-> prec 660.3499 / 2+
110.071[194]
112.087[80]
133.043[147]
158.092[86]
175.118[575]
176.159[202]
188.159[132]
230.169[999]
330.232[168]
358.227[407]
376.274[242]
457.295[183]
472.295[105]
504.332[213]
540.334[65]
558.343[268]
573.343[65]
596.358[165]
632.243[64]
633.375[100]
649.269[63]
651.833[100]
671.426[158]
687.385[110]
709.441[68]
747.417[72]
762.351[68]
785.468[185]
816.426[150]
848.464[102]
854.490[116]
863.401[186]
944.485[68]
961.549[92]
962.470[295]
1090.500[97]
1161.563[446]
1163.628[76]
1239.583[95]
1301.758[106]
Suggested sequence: [TMT6plex]-QVTINC[Carbamidomethyl]AER
Confidence: 99%
Modified residues: a TMT 6/10/11-plex tag on the N-terminus and carbamidomethylation on C6 | Molecular formula: C51[13C]4H95N16[15N]O18S | Theoretical neutral mass: 1318.6866 Da | Share of listed intensity explained: 58% | Protein: 33 kDa inner dynein arm light chain, axonemal (NEMVEDRAFT_v1g234328, A7RQ98) | Neutral mass: 1318.685 Da | Stretches of unproven order: C6-E8
Peak labels: whole tag = 230.169; y1 = 175.118; b1 = 358.227; y8 = 962.470; b3 = 558.343; y7 = 863.401; b5 = 785.468; b2 = 457.295; a1 = 330.232; b4 = 671.426; immonium C(cam) = 133.043; p-NH3++ = 651.833; y1-NH3 = 158.092; immonium R-NH3 = 112.087; y6 = 762.351; b3-H2O = 540.334; y5-NH3 = 632.243; y5 = 649.269

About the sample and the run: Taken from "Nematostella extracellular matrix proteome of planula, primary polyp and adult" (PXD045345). The sample derives from Nematostella vectensis. Proteins were proteolysed with trypsin. Instrument: Q Exactive.